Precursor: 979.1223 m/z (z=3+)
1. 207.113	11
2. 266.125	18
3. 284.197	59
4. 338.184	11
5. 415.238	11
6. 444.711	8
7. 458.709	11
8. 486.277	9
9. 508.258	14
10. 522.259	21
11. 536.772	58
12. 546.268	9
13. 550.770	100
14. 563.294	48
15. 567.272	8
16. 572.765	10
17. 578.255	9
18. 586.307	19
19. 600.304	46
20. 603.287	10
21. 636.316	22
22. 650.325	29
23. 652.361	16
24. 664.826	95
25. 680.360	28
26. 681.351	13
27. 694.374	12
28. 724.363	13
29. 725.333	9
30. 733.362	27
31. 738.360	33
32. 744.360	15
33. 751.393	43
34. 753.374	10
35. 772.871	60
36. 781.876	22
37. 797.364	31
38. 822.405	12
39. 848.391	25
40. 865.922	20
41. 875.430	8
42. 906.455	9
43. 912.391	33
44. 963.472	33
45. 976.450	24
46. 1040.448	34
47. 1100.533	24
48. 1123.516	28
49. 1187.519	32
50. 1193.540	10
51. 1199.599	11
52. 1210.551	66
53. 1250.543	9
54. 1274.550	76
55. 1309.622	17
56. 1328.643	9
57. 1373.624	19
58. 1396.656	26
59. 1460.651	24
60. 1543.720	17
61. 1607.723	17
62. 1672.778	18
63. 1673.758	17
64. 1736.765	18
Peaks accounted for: 266.125 int. AH(cam); 284.197 b3; 338.184 y2; 415.238 b4; 486.277 b5; 546.268 y4-17; 550.770 b10(2+); 563.294 y4; 578.255 int. PDHVE; 600.304 b11(2+); 650.325 y5; 652.361 a6; 664.826 b12(2+); 680.360 b6; 733.362 y6-64; 738.360 b13(2+); 751.393 b7; 772.871 b14-18(2+); 781.876 b14(2+); 797.364 y6; 822.405 b15-18(2+); 848.391 y7-64; 865.922 b16-18(2+); 912.391 y7; 963.472 b9; 976.450 y8-64; 1040.448 y8; 1100.533 b10; 1123.516 y9-64; 1187.519 y9; 1199.599 b11; 1210.551 y10-64; 1274.550 y10; 1309.622 y11-64; 1328.643 b12; 1373.624 y11; 1396.656 y12-64; 1460.651 y12; 1543.720 y13-64; 1607.723 y13; 1736.765 y14
Candidates:
1. AIVMAH(cam)APDHVEFSVSFQDM(ox)SPQYR: 70%
2. none of these: 30%
Observed mass: 2934.345 Da

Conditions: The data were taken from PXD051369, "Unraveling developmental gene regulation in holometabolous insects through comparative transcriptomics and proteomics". Species: Bombyx mori. The enzyme used for digestion was trypsin. MS/MS on Orbitrap Exploris 480, fragmentation by HCD.